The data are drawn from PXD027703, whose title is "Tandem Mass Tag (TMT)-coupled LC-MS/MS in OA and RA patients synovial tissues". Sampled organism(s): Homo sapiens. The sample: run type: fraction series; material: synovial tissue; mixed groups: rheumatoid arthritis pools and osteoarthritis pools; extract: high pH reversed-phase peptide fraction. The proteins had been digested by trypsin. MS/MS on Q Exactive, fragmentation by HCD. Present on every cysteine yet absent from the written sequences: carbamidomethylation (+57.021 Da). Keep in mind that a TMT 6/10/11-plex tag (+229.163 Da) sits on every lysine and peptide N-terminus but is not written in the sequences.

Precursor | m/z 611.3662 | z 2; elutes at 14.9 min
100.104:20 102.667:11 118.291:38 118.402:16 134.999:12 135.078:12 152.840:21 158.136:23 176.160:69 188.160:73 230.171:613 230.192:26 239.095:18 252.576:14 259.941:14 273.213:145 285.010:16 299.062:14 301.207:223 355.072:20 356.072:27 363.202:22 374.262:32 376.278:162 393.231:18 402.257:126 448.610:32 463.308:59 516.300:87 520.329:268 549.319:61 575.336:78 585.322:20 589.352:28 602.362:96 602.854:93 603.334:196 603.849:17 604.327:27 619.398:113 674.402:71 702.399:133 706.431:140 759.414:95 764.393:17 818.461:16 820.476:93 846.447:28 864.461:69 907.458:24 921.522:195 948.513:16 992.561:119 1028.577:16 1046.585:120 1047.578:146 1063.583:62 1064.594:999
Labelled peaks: 376.278 y1 | 463.308 y2 | 520.329 y3 | 619.398 y4 | 706.431 y5 | 820.476 y6 | 921.522 y7 | 301.207 b1 | 402.257 b2 | 516.300 b3 | 603.334 b4 | 702.399 b5 | 759.414 b6 | 846.447 b7 | 585.322 b4-H2O | 273.213 a1 | 374.262 a2 | 575.336 a4 | 674.402 a5 | 818.461 a7 | 602.362 precursor-H2O^2 | 602.854 precursor-NH3^2 | 230.171 tag ion
Peptide call: ATNSVGSK (secure, 99%)
Modifications: only the fixed ones | Monoisotopic mass: 1220.7130 Da | Intensity explained: 58% | Backbone bonds with an ion: 7 of 7 | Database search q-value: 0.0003 | Protein: Titin (TTN, Q8WZ42) | Position in protein: 5114-5121 | Organism: Homo sapiens | Precursor neutral mass: 1220.718 Da